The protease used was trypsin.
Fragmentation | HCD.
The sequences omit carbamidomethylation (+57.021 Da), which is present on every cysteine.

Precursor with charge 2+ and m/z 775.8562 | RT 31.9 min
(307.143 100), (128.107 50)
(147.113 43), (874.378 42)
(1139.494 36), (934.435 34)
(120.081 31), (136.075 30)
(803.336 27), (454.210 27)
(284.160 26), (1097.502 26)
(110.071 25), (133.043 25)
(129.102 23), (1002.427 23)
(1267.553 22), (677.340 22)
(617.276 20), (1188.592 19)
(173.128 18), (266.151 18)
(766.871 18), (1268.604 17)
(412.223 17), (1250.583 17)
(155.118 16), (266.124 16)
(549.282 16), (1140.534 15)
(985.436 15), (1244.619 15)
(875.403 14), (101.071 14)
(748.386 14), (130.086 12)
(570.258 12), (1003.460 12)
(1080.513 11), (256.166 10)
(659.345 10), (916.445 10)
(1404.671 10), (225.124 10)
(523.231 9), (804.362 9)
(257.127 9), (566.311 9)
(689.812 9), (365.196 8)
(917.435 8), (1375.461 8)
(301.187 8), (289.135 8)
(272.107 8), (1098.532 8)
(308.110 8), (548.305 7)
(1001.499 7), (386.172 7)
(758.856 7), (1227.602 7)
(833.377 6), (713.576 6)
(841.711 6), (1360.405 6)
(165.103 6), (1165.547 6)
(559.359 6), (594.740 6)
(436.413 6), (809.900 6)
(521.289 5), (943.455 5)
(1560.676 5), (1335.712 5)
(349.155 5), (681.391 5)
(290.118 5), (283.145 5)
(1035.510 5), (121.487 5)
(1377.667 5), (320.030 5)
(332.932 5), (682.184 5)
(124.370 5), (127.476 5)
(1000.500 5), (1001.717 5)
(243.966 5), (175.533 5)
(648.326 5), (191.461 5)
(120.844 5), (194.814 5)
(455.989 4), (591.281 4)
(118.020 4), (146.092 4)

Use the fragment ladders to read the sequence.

The precursor appears at m/z 775.8562 with charge 2+; its neutral mass is 1549.698 Da.

y series (read from the C-terminus; start 19.018, water plus a proton):
y1 147.113: +128.095 = K
y2 307.143: +160.030 = C(+57.02)
y3 454.210: +147.067 = F
y4 617.276: +163.066 = Y
y? 803.336: +186.060 = a gap that could be W, or A + D, or E + G
y? 874.378: +71.042 = A
y? 1002.427: +128.049 = Q
y? 1139.494: +137.067 = H
y? 1267.553: +128.059 = Q
Mass difference, last y ion to MH+: 283.15 = an open gap

The b series is read from the N-terminus and starts from a proton (1.007):
b? 284.160: +283.153 = an open gap
b? 412.223: +128.063 = Q
b? 549.282: +137.059 = H
b? 677.340: +128.058 = Q
b? 748.386: +71.046 = A
b? 934.435: +186.049 = a gap that could be A + D, or E + G
b? 1097.502: +163.067 = Y
Interval from the last b ion to the full peptide (MH+ less H2O): 435.19 = an open gap

So far the sequence reads [gap 283.153]QHQA[gap 186.049]YFCK, with masses in place of the unread parts.

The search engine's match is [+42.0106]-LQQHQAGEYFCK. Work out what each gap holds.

Gap 283.153 -> [+42.0106]-LQ (283.153)
Gap 186.049 -> GE (186.064)
Peptide mass: 1549.698 Da (calculated).

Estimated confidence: 99%
Explained peaks:
y_2	307.14
a_1	128.11
y_1	147.11
y_7	874.38
y_9	1139.49
b_8	934.44
imm F	120.08
imm Y	136.08
y_6	803.34
y_3	454.21
b_2	284.16
b_9	1097.50
imm H	110.07
imm C(cam)	133.04
y_1-H2O	129.10
y_8	1002.43
y_10	1267.55
b_5	677.34
y_4	617.28
b_2-H2O	266.15
b_3	412.22
int. QH	266.12
b_4	549.28
imm Q	101.07
b_6	748.39
y_1-NH3	130.09
y_9 2+	570.26
a_2	256.17
int. QQ	257.13
y_2-H2O	289.14
y_2-NH3	290.12